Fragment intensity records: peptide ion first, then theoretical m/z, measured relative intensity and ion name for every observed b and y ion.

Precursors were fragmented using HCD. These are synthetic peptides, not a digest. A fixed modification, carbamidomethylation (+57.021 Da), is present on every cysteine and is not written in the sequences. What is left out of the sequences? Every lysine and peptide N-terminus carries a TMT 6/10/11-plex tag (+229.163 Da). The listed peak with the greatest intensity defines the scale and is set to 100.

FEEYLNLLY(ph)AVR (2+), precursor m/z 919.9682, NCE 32
(175.119 55) y1
(274.187 9) y2
(345.224 6) y3
(377.239 26) b1
(506.281 32) b2
(588.254 10) y4
(635.324 44) b3
(701.338 7) y5
(798.387 22) b4
(814.422 13) y6
(911.471 100) b5
(928.465 18) y7
(1025.514 31) b6
(1041.549 17) y8
(1138.598 25) b7
(1204.613 23) y9
(1251.682 12) b8
(1333.655 13) y10
(1462.698 10) y11
(1494.712 5) b9
(1565.749 7) b10
(1664.817 14) b11

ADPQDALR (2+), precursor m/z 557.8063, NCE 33
(175.119 19) y1
(288.203 1) y2
(301.207 6) b1
(359.240 37) y3
(416.234 100) b2
(641.346 3) b4
(699.378 100) y6
(756.373 33) b5
(814.405 3) y7
(827.410 14) b6
(940.494 6) b7

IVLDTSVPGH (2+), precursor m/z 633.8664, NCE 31
(156.077 48) y1
(213.098 11) y2
(310.151 100) y3
(343.254 5) b1
(409.219 2) y4
(442.323 5) b2
(555.407 3) b3
(597.299 1) y6
(670.434 8) b4
(771.481 4) b5
(858.513 18) b6
(957.582 14) b7
(1111.656 2) b9

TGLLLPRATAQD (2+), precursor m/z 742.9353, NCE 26
(262.103 6) y2
(331.218 14) b1
(388.239 4) b2
(490.826 8) b7 2+
(501.323 17) b3
(526.345 5) b8 2+
(576.869 6) b9 2+
(612.387 5) b10 2+
(614.407 21) b4
(676.417 100) b11 2+
(727.492 54) b5
(758.379 38) y7
(871.463 17) y8
(984.547 23) y9
(1097.631 5) y10
(1154.653 22) y11
(1223.767 4) b10

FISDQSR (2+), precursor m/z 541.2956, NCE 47
(175.119 100) y1
(262.151 12) y2
(377.239 80) b1
(390.210 100) y3
(490.323 33) b2
(505.237 7) y4
(577.355 18) b3
(592.269 12) y5
(692.382 58) b4
(705.353 10) y6
(820.440 4) b5

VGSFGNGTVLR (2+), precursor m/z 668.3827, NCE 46
(175.119 100) y1
(288.203 11) y2
(329.239 24) b1
(386.260 16) b2
(387.271 6) y3
(473.292 39) b3
(488.319 2) y4
(545.341 9) y5
(620.361 19) b4
(677.382 29) b5
(716.405 7) y7
(791.425 17) b6
(848.446 23) b7
(863.473 5) y8
(949.494 11) b8
(950.505 5) y9
(1007.527 11) y10

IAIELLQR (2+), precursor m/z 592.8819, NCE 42
(175.119 100) y1
(303.178 13) y2
(343.254 51) b1
(414.291 52) b2
(416.262 8) y3
(527.375 35) b3
(529.346 33) y4
(656.418 89) b4
(658.388 7) y5
(769.502 42) b5
(771.472 9) y6
(842.509 27) y7
(882.586 8) b6

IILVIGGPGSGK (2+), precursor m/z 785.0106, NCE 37
(343.254 88) b1
(366.216 1) y6 2+
(376.276 13) y1
(433.297 19) y2
(456.338 82) b2
(520.329 9) y3
(569.422 100) b3
(577.351 4) y4
(668.491 78) b4
(674.403 38) y5
(731.425 33) y6
(781.575 25) b5
(788.446 77) y7
(838.596 12) b6
(895.618 8) b7
(901.530 46) y8
(1000.599 21) y9
(1113.683 16) y10
(1226.767 13) y11

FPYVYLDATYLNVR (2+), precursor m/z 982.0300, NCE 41
(175.119 56) y1
(274.187 14) y2
(377.239 100) b1
(388.230 9) y3
(474.291 12) b2
(501.314 10) y4
(637.355 32) b3
(664.378 10) y5
(736.423 41) b4
(765.425 5) y6
(836.462 99) y7
(899.486 19) b5
(951.489 14) y8
(1012.570 3) b6
(1064.573 8) y9
(1127.597 8) b7
(1198.635 3) b8
(1227.637 13) y10
(1299.682 3) b9
(1326.705 5) y11
(1489.769 3) y12
(1586.821 10) y13

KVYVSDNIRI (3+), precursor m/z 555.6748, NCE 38
(132.102 4) y1
(288.203 4) y2
(294.218 22) b1 2+
(343.752 24) b2 2+
(401.287 3) y3
(425.284 38) b3 2+
(474.818 21) b4 2+
(515.330 39) y4
(575.847 100) b6 2+
(587.428 3) b1
(630.357 4) y5
(632.869 68) b7 2+
(689.411 16) b8 2+
(717.389 14) y6
(816.457 11) y7
(849.560 2) b3
(979.521 10) y8
(1078.589 7) y9

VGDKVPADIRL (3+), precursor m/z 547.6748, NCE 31
(288.203 8) y2
(329.239 1) b1
(401.287 51) y3
(429.776 1) b4 2+
(479.310 8) b5 2+
(501.287 5) b3
(563.355 1) b7 2+
(570.869 4) y8 2+
(620.869 100) b8 2+
(656.893 1) y10 2+
(677.411 2) b9 2+
(684.404 1) y6